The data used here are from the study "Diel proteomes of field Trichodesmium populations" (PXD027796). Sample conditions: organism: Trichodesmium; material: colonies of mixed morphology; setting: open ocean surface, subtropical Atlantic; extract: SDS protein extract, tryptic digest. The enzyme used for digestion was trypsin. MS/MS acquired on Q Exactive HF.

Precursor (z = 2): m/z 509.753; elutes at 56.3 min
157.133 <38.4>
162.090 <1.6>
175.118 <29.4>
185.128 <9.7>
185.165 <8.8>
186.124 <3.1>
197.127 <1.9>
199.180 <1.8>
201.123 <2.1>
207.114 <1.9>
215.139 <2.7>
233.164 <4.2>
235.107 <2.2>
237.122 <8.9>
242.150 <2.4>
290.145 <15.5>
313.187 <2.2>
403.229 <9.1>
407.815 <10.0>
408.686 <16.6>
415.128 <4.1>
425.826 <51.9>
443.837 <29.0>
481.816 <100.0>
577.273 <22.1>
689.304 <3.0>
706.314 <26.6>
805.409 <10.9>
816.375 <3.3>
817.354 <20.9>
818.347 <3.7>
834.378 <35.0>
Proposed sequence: ALQEC[+71.0371]IDR
Assignment confidence: highly likely, 90%
Calculated mass: 1017.4913 Da; Matched intensity: 47%; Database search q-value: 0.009; Order taken from the database: A1-L2
Assigned peaks:
157.13,a2
834.38,y6
175.12,y1
706.31,y5
577.27,y4
817.35,y6-NH3
408.69,y6-H2O^2+
290.15,y2
185.13,b2
403.23,y3
242.15,internal LQ
313.19,b3